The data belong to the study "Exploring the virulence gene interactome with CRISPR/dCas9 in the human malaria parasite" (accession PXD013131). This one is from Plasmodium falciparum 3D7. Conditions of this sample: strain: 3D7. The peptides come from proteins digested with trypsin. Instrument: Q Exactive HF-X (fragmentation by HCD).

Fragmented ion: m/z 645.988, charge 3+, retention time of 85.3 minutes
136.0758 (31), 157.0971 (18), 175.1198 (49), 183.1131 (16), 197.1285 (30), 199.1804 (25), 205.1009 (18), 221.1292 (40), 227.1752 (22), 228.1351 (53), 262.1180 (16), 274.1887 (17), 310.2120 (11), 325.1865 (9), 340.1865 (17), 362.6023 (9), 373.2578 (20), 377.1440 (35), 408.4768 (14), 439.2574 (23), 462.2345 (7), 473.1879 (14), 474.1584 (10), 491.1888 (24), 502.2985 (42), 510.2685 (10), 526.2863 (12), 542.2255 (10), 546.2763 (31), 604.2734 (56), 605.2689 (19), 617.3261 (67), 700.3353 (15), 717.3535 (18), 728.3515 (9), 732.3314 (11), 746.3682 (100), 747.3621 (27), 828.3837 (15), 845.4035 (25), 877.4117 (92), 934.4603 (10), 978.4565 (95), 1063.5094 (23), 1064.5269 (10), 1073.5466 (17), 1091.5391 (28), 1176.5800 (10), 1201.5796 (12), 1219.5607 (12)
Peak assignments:
175.1198  y1
274.1887  y2
373.2578  y3
502.2985  y4
617.3261  y5
746.3682  y6
877.4117  y7
978.4565  y8
1091.5391  y9
546.2763  y9++
228.1351  b2
604.2734  b5
717.3535  b6
845.4035  b7
728.3515  y6-H2O
1073.5466  y9-H2O
1201.5796  y10-H2O
700.3353  b6-NH3
828.3837  b7-NH3
262.1180  internal NF
377.1440  internal FND
473.1879  internal EDEV
491.1888  internal NFND
Likeliest peptide: INFNDIQLTMEDEVVR
Confidence: 0.99
Alternatives: n/a
Formula: C83H134N22O29S
Calculated mass: 1934.9408 Da
Share of listed intensity explained: 65%
Bond coverage: 12 of 15
Source protein: Rhoptry neck protein 3 (PF3D7_1252100, Q8I4R5)
Position in protein: 1003-1018
Residues whose order the peaks leave open: I1-N2, F3-D5